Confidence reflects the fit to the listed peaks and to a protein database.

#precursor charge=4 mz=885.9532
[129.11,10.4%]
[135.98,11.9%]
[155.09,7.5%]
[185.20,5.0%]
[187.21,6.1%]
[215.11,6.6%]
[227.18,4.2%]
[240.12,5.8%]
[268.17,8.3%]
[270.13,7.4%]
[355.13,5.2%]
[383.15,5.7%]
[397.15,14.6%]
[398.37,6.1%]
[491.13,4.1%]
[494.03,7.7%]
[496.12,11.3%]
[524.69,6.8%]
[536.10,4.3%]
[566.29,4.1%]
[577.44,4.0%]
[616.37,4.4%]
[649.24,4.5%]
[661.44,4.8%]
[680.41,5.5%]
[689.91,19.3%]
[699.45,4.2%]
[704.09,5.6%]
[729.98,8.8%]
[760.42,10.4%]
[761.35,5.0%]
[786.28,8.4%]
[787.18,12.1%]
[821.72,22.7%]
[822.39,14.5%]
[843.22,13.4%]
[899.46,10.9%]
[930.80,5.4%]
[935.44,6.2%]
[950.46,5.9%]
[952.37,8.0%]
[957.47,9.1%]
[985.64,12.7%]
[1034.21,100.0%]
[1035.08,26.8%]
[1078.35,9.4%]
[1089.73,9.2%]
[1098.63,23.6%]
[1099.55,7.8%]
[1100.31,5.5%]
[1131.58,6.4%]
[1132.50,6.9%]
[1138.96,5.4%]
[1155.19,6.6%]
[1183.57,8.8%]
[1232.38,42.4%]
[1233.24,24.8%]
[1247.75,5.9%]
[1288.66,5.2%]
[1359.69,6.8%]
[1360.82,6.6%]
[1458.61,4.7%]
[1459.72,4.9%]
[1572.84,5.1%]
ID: ITFTGEGDQEPGLEPGDIIIVLDQKDHSLFTR, 99%
Chemical formula: C157H246N40O53
Calculated mass: 3539.7784 Da
Precursor mass error: +1.5 ppm
Explained intensity: 52%
Bond coverage: 16 of 31
Organism: Xenopus laevis
Neutral mass: 3539.784 Da
Stretches of unproven order: I1-T2, F3-E6, G7-E10, P15-G16, L22-D23, Q24-D26, L29-R32
Interpreted peaks: 1034.21 = y18++, 1232.38 = y22++ or b12, 1098.63 = y19++, 689.91 = y18+++, 843.22 = y14++, 985.64 = y17++ or b19++, 899.46 = y15++, 760.42 = y6, 1078.35 = b10, 1089.73 = y19-H2O++, 957.47 = y16++, 729.98 = y12++, 1183.57 = y21++, 786.28 = b15++ or y13++, 1359.69 = y11, 215.11 = b2, 1155.19 = y20++, 1131.58 = y9, 187.21 = a2, 680.41 = y11++, 761.35 = y6 13C, 1459.72 = b27++, 1458.61 = y12, 649.24 = b6, 536.10 = y4, 566.29 = y9++

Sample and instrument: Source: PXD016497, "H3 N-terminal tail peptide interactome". The biological source of the sample is Xenopus laevis. The study asks why the histone variant H3.3, and in particular its serine 31, is required for Xenopus gastrulation. Biotinylated H3.3 N-terminal tail peptides (wild type, S31A, phospho-mimic S31D) were used as baits in pull-downs from interphase or mitotic Xenopus egg extracts to identify proteins attracted or repelled by the S31 change. Sample details: material: egg extract; extract: biotinylated H3.3 N-terminal tail peptide pull-down, streptavidin beads. For digestion, trypsin was used. Mass spectrometer Orbitrap Fusion, fragmentation HCD. Low-resolution MS/MS; allow 0.5 m/z on fragment masses.